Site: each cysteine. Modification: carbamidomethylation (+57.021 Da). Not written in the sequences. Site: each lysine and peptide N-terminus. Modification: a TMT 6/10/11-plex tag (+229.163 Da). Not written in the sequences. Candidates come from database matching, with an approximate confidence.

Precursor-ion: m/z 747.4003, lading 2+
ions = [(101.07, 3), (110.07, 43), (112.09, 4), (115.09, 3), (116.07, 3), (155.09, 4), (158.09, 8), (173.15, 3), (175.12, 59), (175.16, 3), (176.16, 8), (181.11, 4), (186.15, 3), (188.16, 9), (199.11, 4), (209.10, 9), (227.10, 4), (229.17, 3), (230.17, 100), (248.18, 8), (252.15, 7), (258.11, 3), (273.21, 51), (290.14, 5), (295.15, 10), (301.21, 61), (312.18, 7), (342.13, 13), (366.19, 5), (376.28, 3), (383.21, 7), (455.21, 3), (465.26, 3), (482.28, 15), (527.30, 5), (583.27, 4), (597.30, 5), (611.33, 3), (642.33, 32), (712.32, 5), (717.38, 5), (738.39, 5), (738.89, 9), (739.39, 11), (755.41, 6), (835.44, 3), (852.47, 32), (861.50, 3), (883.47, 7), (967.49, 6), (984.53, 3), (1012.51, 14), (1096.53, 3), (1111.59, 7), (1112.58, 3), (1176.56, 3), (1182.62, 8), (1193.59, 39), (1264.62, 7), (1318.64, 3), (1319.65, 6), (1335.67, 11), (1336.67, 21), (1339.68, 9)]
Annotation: 175.12 y1, 312.18 y2, 383.21 y3, 482.28 y4, 611.33 y5, 739.39 y6, 852.47 y7, 967.49 y8, 1096.53 y9, 1193.59 y10, 597.30 y10++, 301.21 b1, 527.30 b3, 642.33 b4, 755.41 b5, 883.47 b6, 1012.51 b7, 1111.59 b8, 1182.62 b9, 158.09 y1-NH3, 295.15 y2-NH3, 366.19 y3-NH3, 465.26 y4-NH3, 835.44 y7-NH3, 1176.56 y10-NH3, 273.21 a1, 984.53 a7, 738.39 precursor-H2O++, 738.89 precursor-NH3++, 181.11 int AH-CO, 199.11 int PE-CO, 209.10 int AH, 227.10 int PE, 258.11 int QE, 342.13 int PED, 455.21 int PEDL, 583.27 int PEDLQ, 712.32 int PEDLQE, 101.07 immonium Q, 110.07 immonium H, 112.09 immonium R-NH3, 230.17 cleaved tag
Suggested sequence: APEDLQEVAHR (secure)
Modified residues: only the fixed ones; Theoretical neutral mass: 1492.7837 Da; Mass error: +1.6 ppm; Intensity explained: 83%; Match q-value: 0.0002; Measured neutral mass: 1492.786 Da

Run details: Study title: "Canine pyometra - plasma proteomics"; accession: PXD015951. The sample was sourced from Canis lupus familiaris. Recorded for this sample: material: blood plasma. The sample was digested using trypsin. Mass spectrometer: Q Exactive Plus.